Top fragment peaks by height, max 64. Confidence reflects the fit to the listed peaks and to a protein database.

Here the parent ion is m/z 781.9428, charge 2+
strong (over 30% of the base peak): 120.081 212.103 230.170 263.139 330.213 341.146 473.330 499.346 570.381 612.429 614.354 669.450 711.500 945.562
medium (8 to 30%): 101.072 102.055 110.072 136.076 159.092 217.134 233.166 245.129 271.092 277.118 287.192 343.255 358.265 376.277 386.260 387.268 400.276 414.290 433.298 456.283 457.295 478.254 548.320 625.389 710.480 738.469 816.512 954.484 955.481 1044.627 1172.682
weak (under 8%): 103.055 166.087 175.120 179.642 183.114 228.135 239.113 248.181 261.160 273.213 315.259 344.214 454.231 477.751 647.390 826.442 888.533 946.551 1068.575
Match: [TMT6plex]-NLLVFEVQQPF
Chance of being right: 0.99
Other candidates: nothing close
PTMs: a TMT 6/10/11-plex tag on the N-terminus
Formula: C72[13C]4H116N15[15N]O19
Mass error: +0.2 ppm
Bond coverage: 10 of 10
Precursor neutral mass: 1561.871 Da
Peptide ends: one end was not made by the enzyme
Ion assignments:
101.072,imm(Q)
102.055,imm(E)
120.081,imm(F)
166.087,y1
230.170,cleaved tag
245.129,y2-H2O
263.139,y2
344.214,b1
457.295,b2
570.381,b3
669.450,b4
816.512,b5
945.562,b6
1044.627,b7
1172.682,b8

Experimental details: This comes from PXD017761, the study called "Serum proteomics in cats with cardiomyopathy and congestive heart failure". The sample was taken from Felis catus. The sample: material: serum. The proteins were cleaved with trypsin. Run on Q Exactive.